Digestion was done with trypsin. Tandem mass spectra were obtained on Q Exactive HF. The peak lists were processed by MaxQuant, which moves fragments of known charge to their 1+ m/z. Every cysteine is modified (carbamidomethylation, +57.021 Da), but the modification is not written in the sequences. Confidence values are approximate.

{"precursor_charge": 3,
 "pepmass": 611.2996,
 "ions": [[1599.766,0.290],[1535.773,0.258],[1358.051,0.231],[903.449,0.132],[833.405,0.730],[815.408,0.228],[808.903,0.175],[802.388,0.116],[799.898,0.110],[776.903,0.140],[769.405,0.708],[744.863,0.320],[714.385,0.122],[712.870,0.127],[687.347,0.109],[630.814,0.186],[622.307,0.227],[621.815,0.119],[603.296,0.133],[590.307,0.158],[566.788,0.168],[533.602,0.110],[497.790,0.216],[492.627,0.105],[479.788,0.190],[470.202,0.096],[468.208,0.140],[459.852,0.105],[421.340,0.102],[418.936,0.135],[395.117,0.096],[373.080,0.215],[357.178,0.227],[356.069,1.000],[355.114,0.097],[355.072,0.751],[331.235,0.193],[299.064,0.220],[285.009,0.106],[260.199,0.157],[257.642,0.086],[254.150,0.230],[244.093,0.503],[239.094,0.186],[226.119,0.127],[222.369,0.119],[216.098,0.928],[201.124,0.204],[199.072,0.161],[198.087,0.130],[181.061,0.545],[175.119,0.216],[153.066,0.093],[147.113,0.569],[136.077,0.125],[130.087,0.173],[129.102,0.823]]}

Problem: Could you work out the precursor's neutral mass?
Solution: A neutral mass of 1830.877 Da follows from (m/z − 1.00728) × 3.

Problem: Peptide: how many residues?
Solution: Its length is 16 residues.

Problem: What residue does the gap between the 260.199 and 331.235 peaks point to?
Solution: Here the gap is 71.036, a match for alanine (A) with its residue mass of 71.037.

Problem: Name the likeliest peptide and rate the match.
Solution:
1) SQQDIQGNKPM[+15.9949]EEALK: 99%

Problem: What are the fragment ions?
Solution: y1-18 = 129.10, y1-17 = 130.09, y1 = 147.11, b2-18 = 198.09, b2-17 = 199.07, b2 = 216.10, y2 = 260.20, y3 = 331.24, QDI internal = 357.18, y10^2 = 566.79, y11-18^2 = 621.82, y11-17^2 = 622.31, y11^2 = 630.81, y12^2 = 687.35, y13-64^2 = 712.87, y13^2 = 744.86, y7-64 = 769.41, y14-64^2 = 776.90, y14-18^2 = 799.90, y14^2 = 808.90, y7-18 = 815.41, y7 = 833.41, y14-17 = 1599.77

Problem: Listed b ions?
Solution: b2.

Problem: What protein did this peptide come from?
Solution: dynamin GTPase (SMACR_08468, A0A8S8ZH50), residues 258 to 273.

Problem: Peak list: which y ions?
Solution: y1, y2, y3, y7, y10, y11, y12, y13 and y14.

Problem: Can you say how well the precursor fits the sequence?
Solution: The mass error is -0.7 ppm, as the calculated m/z is 611.3000.